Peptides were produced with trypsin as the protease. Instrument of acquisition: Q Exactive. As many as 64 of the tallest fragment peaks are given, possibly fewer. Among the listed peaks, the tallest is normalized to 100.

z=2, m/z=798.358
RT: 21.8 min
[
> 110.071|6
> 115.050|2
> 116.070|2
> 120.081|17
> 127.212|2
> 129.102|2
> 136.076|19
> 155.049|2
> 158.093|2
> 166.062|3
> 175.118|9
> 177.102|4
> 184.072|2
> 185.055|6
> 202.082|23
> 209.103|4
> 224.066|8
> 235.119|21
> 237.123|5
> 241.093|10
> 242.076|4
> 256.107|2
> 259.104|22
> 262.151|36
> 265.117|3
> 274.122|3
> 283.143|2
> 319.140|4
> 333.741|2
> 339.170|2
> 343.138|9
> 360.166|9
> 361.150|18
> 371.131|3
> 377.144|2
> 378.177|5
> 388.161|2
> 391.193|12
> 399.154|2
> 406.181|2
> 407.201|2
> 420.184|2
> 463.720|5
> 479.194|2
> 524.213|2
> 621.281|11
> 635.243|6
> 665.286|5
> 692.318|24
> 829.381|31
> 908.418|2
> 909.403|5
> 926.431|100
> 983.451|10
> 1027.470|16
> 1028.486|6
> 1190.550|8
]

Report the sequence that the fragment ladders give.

Precursor m/z = 798.358, charge = 2+, neutral mass = 1594.701 Da.

y series, read from the C-terminus, beginning at water plus a proton (19.018):
y1 175.118: +156.100 = R
y2 262.151: +87.033 = S
y3 391.193: +129.042 = E
y5 621.281: +230.088 = a gap that may be E + T (this step gives no order)
y6 692.318: +71.037 = A
y7 829.381: +137.063 = H
y8 926.431: +97.050 = P
y9 1027.470: +101.039 = T
y10 1190.550: +163.080 = Y
Difference between MH+ and the last y ion: 405.16 = a gap, not read here

b series read N-terminus first; origin at a proton (1.007):
b2 202.082: +201.075 = a gap that may be N + S (this step gives no order)
b3 259.104: +57.022 = G

Between the cleavages of b 259.104 and y 1190.550, by the precursor mass: 147.06 = F

What the steps support is <201.075>GFYTPHA<230.088>ESR; they leave the rest open.

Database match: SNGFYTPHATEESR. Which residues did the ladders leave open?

201.075 = SN (calculated 201.075)
230.088 = TE (calculated 230.090)
The peptide's calculated mass is 1594.701 Da.

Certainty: confident, 99%
Peaks accounted for: [(926.431, "y8"), (262.151, "y2"), (829.381, "y7"), (692.318, "y6"), (202.082, "b2"), (259.104, "b3"), (235.119, "int. PH"), (136.076, "immonium Y"), (120.081, "immonium F"), (1027.470, "y9"), (391.193, "y3"), (621.281, "y5"), (241.093, "b3-H2O"), (175.118, "y1"), (1190.550, "y10"), (110.071, "immonium H"), (185.055, "b2-NH3"), (665.286, "int. PHATEE"), (909.403, "y8-NH3"), (463.720, "y8^2"), (237.123, "int. YT-CO"), (209.103, "int. HA"), (242.076, "b3-NH3"), (319.140, "int. NGF"), (265.117, "int. YT"), (407.201, "int. TPHA"), (908.418, "y8-H2O"), (158.093, "y1-NH3"), (388.161, "b4-H2O"), (184.072, "b2-H2O")]